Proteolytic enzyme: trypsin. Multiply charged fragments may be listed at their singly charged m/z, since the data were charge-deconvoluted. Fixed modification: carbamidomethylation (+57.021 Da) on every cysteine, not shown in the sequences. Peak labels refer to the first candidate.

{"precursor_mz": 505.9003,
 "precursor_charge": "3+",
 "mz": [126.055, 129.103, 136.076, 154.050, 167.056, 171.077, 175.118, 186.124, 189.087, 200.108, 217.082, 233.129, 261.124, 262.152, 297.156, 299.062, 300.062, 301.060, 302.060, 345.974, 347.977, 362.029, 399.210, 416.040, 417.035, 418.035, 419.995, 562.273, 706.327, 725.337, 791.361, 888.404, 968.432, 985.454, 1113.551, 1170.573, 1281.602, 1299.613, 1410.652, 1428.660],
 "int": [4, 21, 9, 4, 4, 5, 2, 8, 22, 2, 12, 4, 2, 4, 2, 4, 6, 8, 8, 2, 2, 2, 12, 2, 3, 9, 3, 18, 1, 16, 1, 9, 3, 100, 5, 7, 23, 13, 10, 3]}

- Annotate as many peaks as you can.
  175.12 = y1, 262.15 = y2, 399.21 = y3, 200.11 = y3^2, 562.27 = y4, 725.34 = y5, 888.40 = y6, 985.45 = y7, 1113.55 = y8, 1170.57 = y9, 1299.61 = y10, 1428.66 = y11, 217.08 = b2, 791.36 = b7, 968.43 = y7-NH3, 1281.60 = y10-H2O, 1410.65 = y11-H2O, 189.09 = a2, 186.12 = internal GK, 233.13 = internal PY-CO, 261.12 = internal PY, 136.08 = imm Y

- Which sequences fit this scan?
  - SEEGKPYYYHSR | high

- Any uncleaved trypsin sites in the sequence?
  Missed cleavages: none.

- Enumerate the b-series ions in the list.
  b2 and b7.